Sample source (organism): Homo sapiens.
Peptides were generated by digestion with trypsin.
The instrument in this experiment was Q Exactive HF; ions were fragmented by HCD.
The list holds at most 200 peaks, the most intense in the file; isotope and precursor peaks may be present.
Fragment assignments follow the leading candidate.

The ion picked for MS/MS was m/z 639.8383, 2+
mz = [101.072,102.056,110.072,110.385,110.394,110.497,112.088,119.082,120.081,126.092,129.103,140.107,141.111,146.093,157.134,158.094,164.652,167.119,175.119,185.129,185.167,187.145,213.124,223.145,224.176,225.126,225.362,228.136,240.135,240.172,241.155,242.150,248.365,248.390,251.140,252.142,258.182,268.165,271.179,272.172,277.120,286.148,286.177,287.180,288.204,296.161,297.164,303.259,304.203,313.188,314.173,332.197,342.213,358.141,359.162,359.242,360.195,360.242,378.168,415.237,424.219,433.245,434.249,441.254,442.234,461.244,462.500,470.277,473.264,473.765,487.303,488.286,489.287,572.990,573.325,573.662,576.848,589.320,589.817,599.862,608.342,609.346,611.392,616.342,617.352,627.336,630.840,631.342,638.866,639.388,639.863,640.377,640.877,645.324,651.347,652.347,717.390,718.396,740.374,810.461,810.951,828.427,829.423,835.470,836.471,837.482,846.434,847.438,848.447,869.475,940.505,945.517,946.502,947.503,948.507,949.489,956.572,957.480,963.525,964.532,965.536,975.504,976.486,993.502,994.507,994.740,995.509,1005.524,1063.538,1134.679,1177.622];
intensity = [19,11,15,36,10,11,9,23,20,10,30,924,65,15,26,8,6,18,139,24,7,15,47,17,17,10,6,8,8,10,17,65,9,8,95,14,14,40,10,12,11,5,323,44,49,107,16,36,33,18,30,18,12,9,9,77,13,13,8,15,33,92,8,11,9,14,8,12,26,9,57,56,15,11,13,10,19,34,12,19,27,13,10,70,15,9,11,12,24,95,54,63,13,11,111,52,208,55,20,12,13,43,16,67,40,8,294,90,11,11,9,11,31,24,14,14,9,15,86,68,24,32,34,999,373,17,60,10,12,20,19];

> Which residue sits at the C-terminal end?
R, that is, arginine.

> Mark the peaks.
| m/z | ion |
|---|---|
| 175.119 | y1 |
| 288.204 | y2 |
| 359.242 | y3 |
| 487.303 | y4 |
| 616.342 | y5 |
| 717.390 | y6 |
| 846.434 | y7 |
| 993.502 | y8 |
| 1177.622 | y9 |
| 589.320 | y9++ |
| 286.177 | b2 |
| 433.245 | b3 |
| 158.094 | y1-NH3 |
| 271.179 | y2-NH3 |
| 342.213 | y3-NH3 |
| 470.277 | y4-NH3 |
| 828.427 | y7-H2O |
| 268.165 | b2-H2O |
| 415.237 | b3-H2O |
| 645.324 | b5-H2O |
| 258.182 | a2 |
| 630.840 | precursor-H2O++ |
| 157.134 | int AL-CO |
| 185.129 | int AL |
| 277.120 | int FE |
| 304.203 | int K(+56.03)F-CO |
| 313.188 | int QAL |
| 332.197 | int K(+56.03)F |
| 378.168 | int FET |
| 442.234 | int EQAL |
| 461.244 | int K(+56.03)FE |
| 101.072 | Q immonium |
| 102.056 | E immonium |
| 112.088 | R-NH3 immonium |
| 120.081 | F immonium |
| 287.180 | b2 isotope |
| 360.242 | y3 isotope |
| 434.249 | b3 isotope |
| 589.817 | y9++ isotope |
| 631.342 | precursor-H2O++ isotope |
| 718.396 | y6 isotope |
| 829.423 | y7-H2O isotope |
| 847.438 | y7 isotope |
| 848.447 | y7 2nd isotope |
| 994.507 | y8 isotope |
| 995.509 | y8 2nd isotope |

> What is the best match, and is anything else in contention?
1) TK(+56.03)FETEQALR 90%

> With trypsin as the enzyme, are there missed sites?
It has none.